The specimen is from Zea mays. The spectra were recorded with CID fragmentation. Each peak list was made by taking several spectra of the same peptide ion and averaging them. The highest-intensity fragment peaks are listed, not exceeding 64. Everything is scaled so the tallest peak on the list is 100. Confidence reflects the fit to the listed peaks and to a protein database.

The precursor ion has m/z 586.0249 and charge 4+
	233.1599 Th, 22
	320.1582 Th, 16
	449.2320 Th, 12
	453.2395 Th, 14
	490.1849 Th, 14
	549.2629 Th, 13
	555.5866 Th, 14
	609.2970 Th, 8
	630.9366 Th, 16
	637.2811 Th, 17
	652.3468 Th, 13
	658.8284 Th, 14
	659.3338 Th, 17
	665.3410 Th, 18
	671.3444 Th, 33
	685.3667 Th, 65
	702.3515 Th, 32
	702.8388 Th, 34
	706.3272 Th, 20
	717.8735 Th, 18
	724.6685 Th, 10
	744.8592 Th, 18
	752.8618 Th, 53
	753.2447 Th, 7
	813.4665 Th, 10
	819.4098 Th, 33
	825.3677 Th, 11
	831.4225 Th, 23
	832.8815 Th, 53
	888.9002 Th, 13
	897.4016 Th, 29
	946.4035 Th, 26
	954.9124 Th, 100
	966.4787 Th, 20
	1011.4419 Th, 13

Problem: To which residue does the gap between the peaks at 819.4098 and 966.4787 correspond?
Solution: Gap: 147.0689 | Match: phenylalanine (F) | Residue mass: 147.0684

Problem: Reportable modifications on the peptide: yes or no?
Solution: Yes. Reportable: carbamidomethylation on C7.

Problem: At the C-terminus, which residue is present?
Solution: Arginine, symbol R.

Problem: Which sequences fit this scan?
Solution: TAFLDEC[Carbamidomethyl]TSVNHFLQEHHR
Conf.: near certain

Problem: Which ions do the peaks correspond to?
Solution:
449.2320: y(3)
706.3272: y(5)
819.4098: y(6)
966.4787: y(7)
609.2970: y(9)²⁺
658.8284: y(10)²⁺
702.3515: y(11)²⁺
752.8618: y(12)²⁺
832.8815: y(13)²⁺
555.5866: y(13)³⁺
897.4016: y(14)²⁺
954.9124: y(15)²⁺
1011.4419: y(16)²⁺
320.1582: b(3)
888.9002: y(14)-NH3²⁺
946.4035: y(15)-NH3²⁺
659.3338: y(10)²⁺ M+1